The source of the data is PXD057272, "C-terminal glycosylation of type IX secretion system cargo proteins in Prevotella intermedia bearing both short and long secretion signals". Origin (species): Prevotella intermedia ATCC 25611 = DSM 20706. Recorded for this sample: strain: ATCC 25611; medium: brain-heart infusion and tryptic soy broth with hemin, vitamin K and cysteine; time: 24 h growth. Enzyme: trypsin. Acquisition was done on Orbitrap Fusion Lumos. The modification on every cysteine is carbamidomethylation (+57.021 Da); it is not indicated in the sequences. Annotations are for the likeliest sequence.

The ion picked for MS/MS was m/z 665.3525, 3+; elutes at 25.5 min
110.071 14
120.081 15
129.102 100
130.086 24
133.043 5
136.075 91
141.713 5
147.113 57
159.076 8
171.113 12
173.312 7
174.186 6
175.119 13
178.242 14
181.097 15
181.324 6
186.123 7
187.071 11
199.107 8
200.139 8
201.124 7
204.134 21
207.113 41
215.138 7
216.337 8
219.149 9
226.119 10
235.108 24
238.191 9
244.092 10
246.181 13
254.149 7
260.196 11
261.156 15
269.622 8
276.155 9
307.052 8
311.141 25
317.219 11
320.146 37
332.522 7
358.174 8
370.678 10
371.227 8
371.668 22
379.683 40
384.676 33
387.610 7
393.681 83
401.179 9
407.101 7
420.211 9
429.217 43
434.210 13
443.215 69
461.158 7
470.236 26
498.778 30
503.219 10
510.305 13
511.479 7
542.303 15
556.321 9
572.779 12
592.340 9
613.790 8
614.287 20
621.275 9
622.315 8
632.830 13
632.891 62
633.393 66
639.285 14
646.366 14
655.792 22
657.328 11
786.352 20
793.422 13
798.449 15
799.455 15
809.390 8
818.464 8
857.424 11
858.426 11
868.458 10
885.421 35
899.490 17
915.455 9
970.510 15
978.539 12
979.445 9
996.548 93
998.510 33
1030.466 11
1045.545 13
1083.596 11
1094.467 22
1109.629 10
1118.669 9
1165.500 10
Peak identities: no assignments
ID: unknown